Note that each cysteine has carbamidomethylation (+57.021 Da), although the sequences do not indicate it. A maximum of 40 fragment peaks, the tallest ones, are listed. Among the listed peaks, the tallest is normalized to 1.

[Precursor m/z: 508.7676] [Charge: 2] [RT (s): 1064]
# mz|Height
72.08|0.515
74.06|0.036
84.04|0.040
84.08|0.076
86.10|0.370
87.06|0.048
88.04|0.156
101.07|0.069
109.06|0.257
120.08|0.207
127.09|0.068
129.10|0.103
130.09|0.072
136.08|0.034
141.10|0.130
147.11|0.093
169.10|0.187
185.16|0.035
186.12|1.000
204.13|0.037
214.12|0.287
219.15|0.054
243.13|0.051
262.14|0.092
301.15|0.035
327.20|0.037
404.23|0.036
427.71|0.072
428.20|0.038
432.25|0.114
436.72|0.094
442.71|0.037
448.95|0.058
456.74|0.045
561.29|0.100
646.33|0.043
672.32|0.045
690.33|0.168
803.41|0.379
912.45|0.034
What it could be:
1. NVLEEGLDK (confidence 99%)
Modified residues: none
Mass error: +2.0 ppm
Cleavages seen: 6 of 8
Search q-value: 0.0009
Fragment matches: y1 +K = 147.11, y2 +D = 262.14, y4 +GL = 432.25, y5 +E = 561.29, y6 +E = 690.33, y7 +L = 803.41, b2 +NV = 214.12, b3 +L = 327.20, y1-H2O = 129.10, y1-NH3 = 130.09, y6-H2O = 672.32, a1 = 87.06, a2 = 186.12, LE internal = 243.13, imm. V = 72.08, imm. E-H2O = 84.04, imm. K-NH3 = 84.08, imm. L/I = 86.10, imm. D = 88.04

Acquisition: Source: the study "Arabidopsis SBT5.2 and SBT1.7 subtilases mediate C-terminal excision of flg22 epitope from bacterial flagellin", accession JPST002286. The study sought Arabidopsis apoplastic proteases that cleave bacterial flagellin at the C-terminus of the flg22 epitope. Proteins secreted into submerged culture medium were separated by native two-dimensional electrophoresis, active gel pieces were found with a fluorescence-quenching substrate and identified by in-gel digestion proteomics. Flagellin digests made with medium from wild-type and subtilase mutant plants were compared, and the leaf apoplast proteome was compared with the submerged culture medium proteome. Experimental condition: organism: Arabidopsis thaliana; strain: Columbia; material: native 2D gel piece of submerged culture medium; genotype: wild type; medium: B5 liquid medium with 1% sucrose; extract: in-gel Lys-C/trypsin digest; in-gel activity: highest active spot. Digestion protease: trypsin. Instrument: Q Exactive; fragmentation: HCD.